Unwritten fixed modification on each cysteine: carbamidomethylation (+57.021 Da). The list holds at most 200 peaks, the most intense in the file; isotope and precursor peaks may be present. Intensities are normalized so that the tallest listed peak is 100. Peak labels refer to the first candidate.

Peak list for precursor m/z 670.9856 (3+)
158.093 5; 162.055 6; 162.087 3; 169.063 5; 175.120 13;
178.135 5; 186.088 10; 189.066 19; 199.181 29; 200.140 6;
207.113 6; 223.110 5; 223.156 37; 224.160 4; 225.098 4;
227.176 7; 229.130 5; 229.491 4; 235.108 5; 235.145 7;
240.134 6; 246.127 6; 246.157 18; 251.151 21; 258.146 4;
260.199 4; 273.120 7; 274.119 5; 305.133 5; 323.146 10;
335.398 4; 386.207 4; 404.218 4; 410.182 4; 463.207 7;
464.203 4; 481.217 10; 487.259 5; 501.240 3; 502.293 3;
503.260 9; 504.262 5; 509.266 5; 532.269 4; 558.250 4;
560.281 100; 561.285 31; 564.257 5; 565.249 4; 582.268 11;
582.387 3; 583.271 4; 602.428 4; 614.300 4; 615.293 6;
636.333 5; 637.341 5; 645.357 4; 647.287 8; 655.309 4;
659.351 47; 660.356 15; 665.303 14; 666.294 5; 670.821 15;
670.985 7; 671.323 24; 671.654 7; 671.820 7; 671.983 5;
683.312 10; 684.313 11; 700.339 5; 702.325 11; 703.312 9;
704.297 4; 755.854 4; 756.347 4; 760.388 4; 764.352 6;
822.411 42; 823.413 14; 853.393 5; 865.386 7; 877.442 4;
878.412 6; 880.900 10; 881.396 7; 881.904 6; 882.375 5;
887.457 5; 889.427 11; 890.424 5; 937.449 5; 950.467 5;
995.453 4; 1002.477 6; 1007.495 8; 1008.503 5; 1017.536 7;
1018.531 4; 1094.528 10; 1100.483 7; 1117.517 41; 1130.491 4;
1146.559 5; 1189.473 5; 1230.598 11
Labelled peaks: 260.199 is y(2), 502.293 is y(4), 760.388 is y(6), 889.427 is y(7), 1017.536 is y(8), 509.266 is y(8) 2+, 1146.559 is y(9), 655.309 is y(10) 2+, 755.854 is y(12) 2+, 880.900 is y(14) 2+, 937.449 is y(15) 2+, 251.151 is b(2), 501.240 is b(4), 615.293 is b(5), 702.325 is b(6), 865.386 is b(7), 684.313 is b(6)-H2O, 223.156 is a(2), 665.303 is precursor-NH3 3+, 670.985 is precursor 3+, 224.160 is a(2) M+1, 881.396 is y(14) 2+ M+1, 881.904 is y(14) 2+ M+2, 890.424 is y(7) M+1, 1018.531 is y(8) M+1
ID: HISYNSYEKEEEQNLK (99%)
Modified residues: none | Molecular formula: C87H131N23O32 | Monoisotopic mass: 2009.9330 Da | Precursor mass error: +1.0 ppm | Cleavages seen: 11 of 15 | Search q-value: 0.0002 | Observed mass: 2009.935 Da

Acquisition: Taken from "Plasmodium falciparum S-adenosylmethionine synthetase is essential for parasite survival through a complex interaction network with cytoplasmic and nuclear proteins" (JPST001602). The digesting enzyme was trypsin. For these spectra the fragmentation method was HCD.